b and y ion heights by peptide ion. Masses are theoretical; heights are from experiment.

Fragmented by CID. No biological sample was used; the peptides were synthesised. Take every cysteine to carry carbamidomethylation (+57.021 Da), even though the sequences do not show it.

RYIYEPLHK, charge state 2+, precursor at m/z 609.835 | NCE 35
284.172	9	y2
320.172	2	b2
411.711	2	b6(2+)
433.256	2	b3
494.309	26	y4
536.782	50	b8(2+)
596.319	5	b4
725.362	56	b5
786.414	2	y6
822.414	3	b6
935.499	100	b7
1062.562	4	y8
1072.557	16	b8

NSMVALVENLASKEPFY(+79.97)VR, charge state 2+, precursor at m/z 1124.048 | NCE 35
333.123	2	b3
432.191	2	b4
503.228	4	b5
517.217	5	y3
616.312	6	b6
645.318	1	y10(2+)
664.285	3	y4
679.361	1	b13(2+)
702.340	2	y11(2+)
715.381	9	b7
743.882	4	b14(2+)
761.338	100	y5
766.861	6	y12(2+)
792.409	3	b15(2+)
816.395	3	y13(2+)
844.423	6	b8
865.943	10	b16(2+)
872.937	28	y14(2+)
890.381	7	y6
908.456	16	y15(2+)
958.466	18	b9
987.458	10	b17(2+)
1018.476	18	y7
1023.510	15	y17(2+)
1036.992	12	b18(2+)
1067.026	20	y18(2+)
1071.550	30	b10
1105.508	49	y8
1142.587	9	b11
1176.545	30	y9
1229.620	9	b12
1289.629	13	y10
1357.714	8	b13
1403.672	22	y11
1486.757	51	b14
1532.714	10	y12
1583.810	1	b15
1631.783	15	y13
1730.878	4	b16
1744.867	4	y14
1815.904	4	y15
1973.908	2	b17

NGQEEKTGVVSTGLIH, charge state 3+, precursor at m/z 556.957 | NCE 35
269.161	3	y2
270.661	4	y5(2+)
300.130	9	b3
314.177	4	y6(2+)
343.659	3	b6(2+)
363.711	17	y7(2+)
382.245	9	y3
394.183	3	b7(2+)
413.245	9	y8(2+)
422.693	9	b8(2+)
429.173	9	b4
439.266	53	y4
441.756	10	y9(2+)
472.228	47	b9(2+)
521.762	100	b10(2+)
540.314	63	y5
565.278	10	b11(2+)
615.802	17	b12(2+)
620.848	16	y12(2+)
627.346	93	y6
644.312	14	b13(2+)
685.370	37	y13(2+)
686.310	13	b6
700.854	14	b14(2+)
726.414	60	y7
749.399	34	y14(2+)
757.396	26	b15(2+)
777.910	9	y15(2+)
787.358	6	b7
825.483	3	y8
844.380	10	b8
882.504	4	y9
943.448	34	b9
983.552	3	y10
1042.516	3	b10

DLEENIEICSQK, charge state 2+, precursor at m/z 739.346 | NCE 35
229.118	5	b2
275.171	2	y2
358.161	8	b3
362.203	19	y3
487.203	9	b4
522.234	70	y4
560.769	2	y9(2+)
601.246	10	b5
625.290	25	y10(2+)
635.318	39	y5
681.832	2	y11(2+)
714.330	48	b6
764.361	100	y6
843.373	19	b7
877.445	22	y7
956.457	30	b8
991.488	32	y8
1116.488	15	b9
1120.530	26	y9
1203.520	2	b10
1249.573	7	y10
1331.578	5	b11

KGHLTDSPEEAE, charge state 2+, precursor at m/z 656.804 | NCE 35
219.098	4	y2
323.183	1	b3
418.717	2	b8(2+)
436.267	6	b4
483.238	7	b9(2+)
537.314	3	b5
547.759	45	b10(2+)
574.235	31	y5
583.278	100	b11(2+)
661.268	3	y6
739.373	13	b7
836.426	1	b8
877.342	4	y8
965.469	11	b9
990.426	1	y9
1094.511	18	b10
1127.485	1	y10
1165.548	5	b11

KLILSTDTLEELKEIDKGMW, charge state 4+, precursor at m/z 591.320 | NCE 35
205.097	13	y1
355.270	8	b3
375.186	5	y6(2+)
386.234	5	b7(2+)
416.881	3	y10(3+)
436.758	11	b8(2+)
459.895	5	y11(3+)
468.354	13	b4
493.300	11	b9(2+)
495.624	11	b13(3+)
497.590	8	y12(3+)
503.755	5	y8(2+)
521.254	5	y4
531.273	16	y13(3+)
538.638	8	b14(3+)
555.386	16	b5
557.821	5	b10(2+)
560.297	16	y9(2+)
569.615	18	y14(3+)
576.333	21	b15(3+)
603.298	16	y15(3+)
614.675	3	b16(3+)
622.343	5	b11(2+)
624.818	18	y10(2+)
632.308	3	y16(3+)
636.281	34	y5
656.434	24	b6
657.373	8	b17(3+)
670.003	5	y17(3+)
678.885	5	b12(2+)
689.340	100	y11(2+)
707.698	13	y18(3+)
720.061	58	b19(3+)
742.932	11	b13(2+)
745.882	21	y12(2+)
749.365	8	y6
771.461	5	b7
796.405	26	y13(2+)
807.453	50	b14(2+)
853.919	24	y14(2+)
863.995	3	b15(2+)
872.509	8	b8
878.408	5	y7
904.443	5	y15(2+)
921.509	5	b16(2+)